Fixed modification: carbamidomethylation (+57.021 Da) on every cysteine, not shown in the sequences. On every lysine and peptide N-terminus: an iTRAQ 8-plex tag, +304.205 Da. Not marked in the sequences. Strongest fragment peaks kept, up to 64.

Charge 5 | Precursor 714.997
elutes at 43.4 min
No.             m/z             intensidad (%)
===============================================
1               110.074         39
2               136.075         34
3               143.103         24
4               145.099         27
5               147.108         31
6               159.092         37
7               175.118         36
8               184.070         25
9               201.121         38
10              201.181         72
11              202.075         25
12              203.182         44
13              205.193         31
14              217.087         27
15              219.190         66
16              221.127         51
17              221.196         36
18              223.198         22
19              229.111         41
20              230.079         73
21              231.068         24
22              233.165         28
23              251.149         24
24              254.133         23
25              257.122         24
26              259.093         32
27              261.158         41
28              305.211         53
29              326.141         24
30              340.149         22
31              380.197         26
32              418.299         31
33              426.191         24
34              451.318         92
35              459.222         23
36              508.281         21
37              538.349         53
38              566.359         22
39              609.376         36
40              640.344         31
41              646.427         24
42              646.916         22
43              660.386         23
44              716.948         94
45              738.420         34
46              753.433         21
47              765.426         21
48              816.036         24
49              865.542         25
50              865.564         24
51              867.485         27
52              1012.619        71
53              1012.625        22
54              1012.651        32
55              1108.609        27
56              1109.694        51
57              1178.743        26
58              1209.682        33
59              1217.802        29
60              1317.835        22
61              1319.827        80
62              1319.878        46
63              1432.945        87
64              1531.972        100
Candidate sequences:
1. KQFPPILVVLASAASEDDDVEEASK (98%)
Formula: C138[13C]21H260N37[15N]3O51
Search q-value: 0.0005
Protein match: VWFA domain-containing protein (COL6A6, A0ABI7ZNB0)
Taxon: Felis catus
Order not fixed by the main ion series: K1-Q2, P5-I6, L10-V20
Peak identities: 305.211 (cleaved tag), 451.318 (y(1)), 538.349 (y(2)), 609.376 (y(3)), 716.948 (b(7) 2+), 738.420 (y(4)), 816.036 (b(9) 2+), 865.564 (b(2)), 867.485 (y(5)), 1012.651 (b(3)), 1109.694 (b(4)), 1319.827 (b(6)), 1531.972 (b(8))

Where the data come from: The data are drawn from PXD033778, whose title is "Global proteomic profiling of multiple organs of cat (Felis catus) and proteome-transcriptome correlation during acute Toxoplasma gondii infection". The sample derives from Felis catus. Recorded for this sample: time: 7 days post-infection. The sample was digested using trypsin. Note that the instrument was TripleTOF 5600.